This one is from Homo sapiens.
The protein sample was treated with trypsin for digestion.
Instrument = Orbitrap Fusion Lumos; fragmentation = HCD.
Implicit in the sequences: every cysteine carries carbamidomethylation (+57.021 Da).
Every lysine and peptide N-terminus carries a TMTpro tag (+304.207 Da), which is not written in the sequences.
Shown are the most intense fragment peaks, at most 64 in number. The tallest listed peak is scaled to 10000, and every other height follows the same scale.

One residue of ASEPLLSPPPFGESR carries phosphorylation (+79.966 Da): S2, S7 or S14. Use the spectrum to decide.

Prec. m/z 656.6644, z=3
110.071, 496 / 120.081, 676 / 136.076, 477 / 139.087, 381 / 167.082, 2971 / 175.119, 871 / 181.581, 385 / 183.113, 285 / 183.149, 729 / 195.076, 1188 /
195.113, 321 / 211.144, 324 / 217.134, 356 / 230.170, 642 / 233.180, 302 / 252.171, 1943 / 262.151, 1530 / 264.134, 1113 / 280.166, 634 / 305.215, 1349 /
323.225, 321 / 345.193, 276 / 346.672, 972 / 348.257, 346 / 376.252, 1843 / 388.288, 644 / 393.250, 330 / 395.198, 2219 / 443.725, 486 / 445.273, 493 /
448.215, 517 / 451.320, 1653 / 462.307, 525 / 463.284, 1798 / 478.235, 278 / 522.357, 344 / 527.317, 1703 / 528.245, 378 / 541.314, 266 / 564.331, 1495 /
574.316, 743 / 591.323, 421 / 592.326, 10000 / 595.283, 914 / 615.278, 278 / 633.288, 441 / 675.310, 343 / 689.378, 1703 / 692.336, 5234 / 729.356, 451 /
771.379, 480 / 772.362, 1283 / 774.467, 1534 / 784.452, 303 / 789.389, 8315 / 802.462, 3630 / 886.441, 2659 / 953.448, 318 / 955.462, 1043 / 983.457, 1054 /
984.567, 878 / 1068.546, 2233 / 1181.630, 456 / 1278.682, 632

Putting the modification on S7 matches b2 at 463.284, b3 at 592.326 and b5 at 802.462; putting it on S2 does not. The ion evidence from y6 at 692.336, y7 at 789.389 and y8 at 886.441 matches a modified S7 and not a modification on S14. Modification site S7, peptide ASEPLLS(+79.97)PPPFGESR.

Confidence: 99%
Peaks accounted for:
imm. F	120.081
y1	175.119
internal-PL-CO	183.149
internal-PP	195.113
internal-PL	211.144
y2	262.151
whole tag	305.215
y6²⁺	346.672
a1	348.257
b1	376.252
y7²⁺	395.198
y8²⁺	443.725
b2-H2O	445.273
y4	448.215
b2	463.284
y9-H3PO4²⁺	478.235
internal-PPFGE	528.245
a3	564.331
b3-H2O	574.316
y11-H3PO4²⁺	591.323
b3	592.326
y5	595.283
internal-PPFGES	615.278
y6-NH3	675.310
b4	689.378
y6	692.336
y7-H2O	771.379
y7-NH3	772.362
a5	774.467
b5-H2O	784.452
y7	789.389
b5	802.462
y8	886.441
y9-H3PO4	955.462
b7-H3PO4	984.567
y10-H3PO4	1068.546
y11-H3PO4	1181.630
y12-H3PO4	1278.682